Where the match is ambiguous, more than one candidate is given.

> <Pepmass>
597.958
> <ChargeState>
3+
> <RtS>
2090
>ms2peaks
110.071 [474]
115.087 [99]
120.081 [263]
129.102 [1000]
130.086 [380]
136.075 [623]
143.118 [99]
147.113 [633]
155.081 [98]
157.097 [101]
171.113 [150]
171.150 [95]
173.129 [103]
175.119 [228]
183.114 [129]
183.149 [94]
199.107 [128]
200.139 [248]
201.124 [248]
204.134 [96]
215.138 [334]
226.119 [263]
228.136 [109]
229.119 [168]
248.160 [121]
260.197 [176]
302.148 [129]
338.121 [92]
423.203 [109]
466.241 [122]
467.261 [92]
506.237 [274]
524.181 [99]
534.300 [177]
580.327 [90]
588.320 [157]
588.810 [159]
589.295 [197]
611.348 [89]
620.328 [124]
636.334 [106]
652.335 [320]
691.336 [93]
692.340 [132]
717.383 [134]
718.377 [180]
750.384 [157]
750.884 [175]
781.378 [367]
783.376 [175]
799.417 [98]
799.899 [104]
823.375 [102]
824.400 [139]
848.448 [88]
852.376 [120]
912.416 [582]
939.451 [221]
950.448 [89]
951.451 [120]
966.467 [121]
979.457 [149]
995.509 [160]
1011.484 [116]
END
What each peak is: 147.113 y1 +K; 260.197 y2 +L; 652.335 y6; 781.378 y7 +E; 750.384 y14²⁺; 506.237 b4; 302.148 b5²⁺ +P; 912.416 b8 +PPD; 1011.484 b9 +V; 823.375 b15²⁺; 129.102 y1-H2O; 130.086 y1-NH3; 717.383 y7-CH4SO; 718.377 y14-CH4SO²⁺; 136.075 Imm-Y; 750.884 y14²⁺ M+1
Proposed sequence: [Acetyl]-SYGRPPPDVEGM[Oxidation]TSLK
Posterior probability: 99%
PTMs: acetylation on the N-terminus and oxidation on M12 | Stretches of unproven order: S1-Y2, G3-R4, P6-D8, G11-S14

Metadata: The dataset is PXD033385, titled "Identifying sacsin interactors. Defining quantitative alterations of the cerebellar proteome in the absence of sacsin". Organisms in this study: Homo sapiens and Mus musculus. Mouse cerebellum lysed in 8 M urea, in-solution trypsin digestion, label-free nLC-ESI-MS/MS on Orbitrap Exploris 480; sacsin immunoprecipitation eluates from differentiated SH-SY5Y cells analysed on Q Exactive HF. Conditions of this sample: strain: C57BL/6; material: cerebellum; genotype: Sacs knockout; extract: whole tissue lysate (8 M urea); method: Orbitrap Exploris 480. Protease: trypsin. Which fragmentation method? HCD.